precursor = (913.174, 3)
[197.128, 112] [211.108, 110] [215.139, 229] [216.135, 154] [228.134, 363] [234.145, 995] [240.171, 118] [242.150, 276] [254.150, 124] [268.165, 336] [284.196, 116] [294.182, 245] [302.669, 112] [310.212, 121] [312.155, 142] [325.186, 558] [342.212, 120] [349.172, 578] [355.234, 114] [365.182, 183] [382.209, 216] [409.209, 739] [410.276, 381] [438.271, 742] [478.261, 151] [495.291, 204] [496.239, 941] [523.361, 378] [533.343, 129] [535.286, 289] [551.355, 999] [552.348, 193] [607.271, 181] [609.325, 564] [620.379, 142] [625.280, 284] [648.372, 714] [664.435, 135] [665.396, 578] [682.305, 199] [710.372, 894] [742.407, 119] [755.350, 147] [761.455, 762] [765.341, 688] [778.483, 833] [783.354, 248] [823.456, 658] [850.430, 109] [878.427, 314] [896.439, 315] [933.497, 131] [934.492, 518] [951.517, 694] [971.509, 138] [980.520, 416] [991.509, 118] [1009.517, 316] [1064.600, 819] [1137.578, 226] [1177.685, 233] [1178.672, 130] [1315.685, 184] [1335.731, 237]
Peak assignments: 234.145 is y2, 349.172 is y3, 496.239 is y4, 609.325 is y5, 710.372 is y6, 823.456 is y7, 951.517 is y8, 1064.600 is y9, 1177.685 is y10, 980.520 is y18^2, 228.134 is b2, 325.186 is b3, 382.209 is b4, 495.291 is b5, 665.396 is b7, 778.483 is b8, 216.135 is y2-H2O, 933.497 is y8-H2O, 934.492 is y8-NH3, 971.509 is y18-H2O^2, 211.108 is b2-NH3, 365.182 is b4-NH3, 535.286 is b6-NH3, 648.372 is b7-NH3, 761.455 is b8-NH3, 197.128 is internal-PV, 215.139 is internal-TL, 242.150 is internal-IQ, 268.165 is internal-PGL, 284.196 is internal-LGI, 294.182 is internal-PPV, 312.155 is internal-PVD, 355.234 is internal-LIQ, 409.209 is internal-PPVD, 438.271 is internal-PGLGI, 551.355 is internal-PGLGIL, 625.280 is internal-PPVDSE
Sequences that fit:
* LNPGLGILPPVDSEGTLIQLTLFDSK, firm
Bond coverage: 15 of 25 | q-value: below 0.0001 | Protein: Nervana 2 (EmuJ_000330900, A0A068XTM5) | Protein positions: 77-102 | Residues the ladder does not order: L1-N2, G6-I7, P9-T16, S25-K26

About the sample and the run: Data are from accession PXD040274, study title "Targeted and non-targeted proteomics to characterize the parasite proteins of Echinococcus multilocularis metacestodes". This one is from Echinococcus multilocularis. The sample: material: metacestode vesicle tissue; method: nanoLC C18, Q Exactive, data-dependent label-free. The proteins underwent trypsin digestion. Peptide fragmentation: HCD.